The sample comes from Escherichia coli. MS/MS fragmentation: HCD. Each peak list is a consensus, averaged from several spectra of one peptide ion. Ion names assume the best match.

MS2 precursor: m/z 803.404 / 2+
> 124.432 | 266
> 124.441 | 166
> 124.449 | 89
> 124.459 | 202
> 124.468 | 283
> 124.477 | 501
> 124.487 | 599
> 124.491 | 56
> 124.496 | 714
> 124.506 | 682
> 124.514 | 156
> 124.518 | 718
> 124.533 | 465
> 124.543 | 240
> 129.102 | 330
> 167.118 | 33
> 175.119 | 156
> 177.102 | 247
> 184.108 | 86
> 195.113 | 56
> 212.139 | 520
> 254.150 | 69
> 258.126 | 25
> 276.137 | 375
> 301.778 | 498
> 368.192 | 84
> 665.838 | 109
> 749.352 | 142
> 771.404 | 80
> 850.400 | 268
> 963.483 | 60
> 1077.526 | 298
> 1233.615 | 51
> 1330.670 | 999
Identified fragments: 175.119 -> y1 | 749.352 -> y8 | 850.400 -> y9 | 963.483 -> y10 | 1077.526 -> y11 | 1233.615 -> y13 | 276.137 -> b2 | 212.139 -> b2-CH4SO | 258.126 -> b2-H2O | 771.404 -> precursor-CH4SO²⁺ | 254.150 -> int PGV | 368.192 -> int PGVN
Hits: {"KM[Oxidation]PGVNLTGNSASGTR": "confident"}
Intensity explained: 22% | Backbone bonds with an ion: 7 of 15 | Order not fixed by the main ion series: K1-M2, G4-V5, G9-T15